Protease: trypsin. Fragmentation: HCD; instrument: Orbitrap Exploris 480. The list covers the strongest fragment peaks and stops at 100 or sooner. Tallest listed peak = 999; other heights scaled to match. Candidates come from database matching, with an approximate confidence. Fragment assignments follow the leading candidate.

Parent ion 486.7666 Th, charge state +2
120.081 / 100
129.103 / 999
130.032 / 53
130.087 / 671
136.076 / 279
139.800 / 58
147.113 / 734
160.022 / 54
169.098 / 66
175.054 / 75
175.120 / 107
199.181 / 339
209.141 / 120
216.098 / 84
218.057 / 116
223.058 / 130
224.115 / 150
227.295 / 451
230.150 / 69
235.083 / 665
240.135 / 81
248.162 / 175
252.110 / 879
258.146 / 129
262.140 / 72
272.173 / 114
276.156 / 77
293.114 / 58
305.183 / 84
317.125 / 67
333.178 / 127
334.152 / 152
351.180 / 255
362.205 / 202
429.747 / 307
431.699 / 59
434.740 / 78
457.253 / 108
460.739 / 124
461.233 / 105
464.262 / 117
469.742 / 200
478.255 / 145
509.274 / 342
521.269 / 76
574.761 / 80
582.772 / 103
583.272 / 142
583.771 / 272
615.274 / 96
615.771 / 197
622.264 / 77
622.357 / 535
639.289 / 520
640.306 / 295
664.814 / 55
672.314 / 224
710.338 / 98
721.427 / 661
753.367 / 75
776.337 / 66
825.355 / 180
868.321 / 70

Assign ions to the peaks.
120.081 -> Imm-F; 129.103 -> y1-H2O; 130.087 -> y1-NH3; 147.113 -> y1; 216.098 -> internal-GGT; 224.115 -> a2; 230.150 -> y2-H2O; 235.083 -> b2-NH3; 248.162 -> y2; 252.110 -> b2; 305.183 -> y3; 334.152 -> b3-NH3; 351.180 -> b3; 362.205 -> y4; 429.747 -> y8^2+; 464.262 -> b4; 478.255 -> precursor-NH3^2+; 509.274 -> y5; 622.357 -> y6; 721.427 -> y7

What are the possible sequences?
NHVLFGGTK (0.99)

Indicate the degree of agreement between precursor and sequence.
theoretical_mz=486.7667; error=-0.2 ppm.

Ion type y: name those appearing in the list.
y1, y2, y3, y4, y5, y6, y7 and y8.